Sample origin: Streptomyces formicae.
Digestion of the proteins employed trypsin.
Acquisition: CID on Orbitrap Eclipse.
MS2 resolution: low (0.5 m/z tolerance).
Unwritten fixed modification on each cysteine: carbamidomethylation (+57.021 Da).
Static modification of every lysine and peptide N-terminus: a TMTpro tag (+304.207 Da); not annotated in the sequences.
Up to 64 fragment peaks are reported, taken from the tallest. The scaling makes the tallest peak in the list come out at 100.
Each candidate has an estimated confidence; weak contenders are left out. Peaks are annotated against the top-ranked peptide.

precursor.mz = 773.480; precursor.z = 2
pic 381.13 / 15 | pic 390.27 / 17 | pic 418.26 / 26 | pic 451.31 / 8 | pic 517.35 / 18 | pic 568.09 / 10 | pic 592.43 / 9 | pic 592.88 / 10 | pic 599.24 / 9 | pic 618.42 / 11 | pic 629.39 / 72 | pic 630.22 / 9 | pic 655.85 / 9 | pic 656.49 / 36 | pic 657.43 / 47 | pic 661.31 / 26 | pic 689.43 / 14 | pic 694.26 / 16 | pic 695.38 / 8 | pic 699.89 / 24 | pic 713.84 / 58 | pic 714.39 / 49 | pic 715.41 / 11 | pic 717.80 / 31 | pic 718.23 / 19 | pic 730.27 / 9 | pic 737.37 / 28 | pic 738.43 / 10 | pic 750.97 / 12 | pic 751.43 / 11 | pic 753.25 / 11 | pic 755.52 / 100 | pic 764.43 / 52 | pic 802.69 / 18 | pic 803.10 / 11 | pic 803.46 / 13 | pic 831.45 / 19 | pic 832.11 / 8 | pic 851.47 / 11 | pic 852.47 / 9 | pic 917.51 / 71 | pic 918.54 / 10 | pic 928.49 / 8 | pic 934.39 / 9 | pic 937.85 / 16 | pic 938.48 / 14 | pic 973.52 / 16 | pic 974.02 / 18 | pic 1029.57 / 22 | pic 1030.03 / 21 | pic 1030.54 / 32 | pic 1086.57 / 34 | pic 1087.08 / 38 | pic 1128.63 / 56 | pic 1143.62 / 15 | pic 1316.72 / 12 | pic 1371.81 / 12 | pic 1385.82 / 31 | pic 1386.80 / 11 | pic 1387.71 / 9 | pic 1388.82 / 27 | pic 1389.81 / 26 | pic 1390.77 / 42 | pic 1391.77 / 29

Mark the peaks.
390.27 [a_1+] | 418.26 [b_1+] | 517.35 [b_2+] | 618.42 [b_3+] | 629.39 [y_5+] | 630.22 [y_5+ iso1] | 689.43 [b_4+] | 764.43 [precursor-H2O++] | 917.51 [b_6+] | 918.54 [b_6+ iso1] | 928.49 [y_8+] | 1029.57 [y_9+] | 1030.54 [b_7+] | 1128.63 [y_10+] | 1143.62 [b_8+] | 1371.81 [b_10+]

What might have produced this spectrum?
IVTALDLLVER 99%

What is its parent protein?
NACHT domain-containing protein (KY5_7611, A0A291QLQ7), residues 170 to 180.